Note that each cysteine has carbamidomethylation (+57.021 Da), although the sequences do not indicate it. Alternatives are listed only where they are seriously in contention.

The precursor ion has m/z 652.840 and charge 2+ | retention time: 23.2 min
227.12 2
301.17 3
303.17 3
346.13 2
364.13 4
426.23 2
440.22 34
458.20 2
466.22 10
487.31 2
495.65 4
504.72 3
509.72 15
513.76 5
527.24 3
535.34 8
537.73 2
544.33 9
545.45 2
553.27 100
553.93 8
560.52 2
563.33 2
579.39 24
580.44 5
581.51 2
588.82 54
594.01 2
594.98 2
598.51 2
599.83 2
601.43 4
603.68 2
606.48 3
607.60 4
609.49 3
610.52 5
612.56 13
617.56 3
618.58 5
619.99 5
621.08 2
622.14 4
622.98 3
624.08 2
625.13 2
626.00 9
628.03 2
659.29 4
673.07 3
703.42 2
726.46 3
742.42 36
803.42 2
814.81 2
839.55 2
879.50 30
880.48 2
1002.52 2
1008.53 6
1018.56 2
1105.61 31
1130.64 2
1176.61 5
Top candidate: KAPEHYLYQR, firm
Formula: C60H89N17O16; Monoisotopic mass: 1303.6673 Da; Explained intensity: 71%; Bond coverage: 9 of 9; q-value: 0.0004; Measured neutral mass: 1303.665 Da; Stretches of unproven order: none
Annotation: y2 303.17, b4 426.23, y6++ 440.22, y3 466.22, a5 535.34, y8-H2O++ 544.33, y8++ 553.27, b5 563.33, y4 579.39, y4 isotope 580.44, y9++ 588.82, b6 726.46, y5 742.42, b7 839.55, y6 879.50, y6 isotope 880.48, b8 1002.52, y7 1008.53, y8 1105.61, b9 1130.64, y9 1176.61

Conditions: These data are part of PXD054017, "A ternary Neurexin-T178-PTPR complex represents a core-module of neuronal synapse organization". Organisms in this study: Mus musculus and Rattus norvegicus. Sample details: material: brain membrane fraction; genotype: NRX3 knockout; treatment: affinity purification with anti-NRX3; method: Orbitrap Elite, CID top10. Proteins were digested with trypsin. Precursors were fragmented using CID. Fragment tolerance: 0.5 m/z.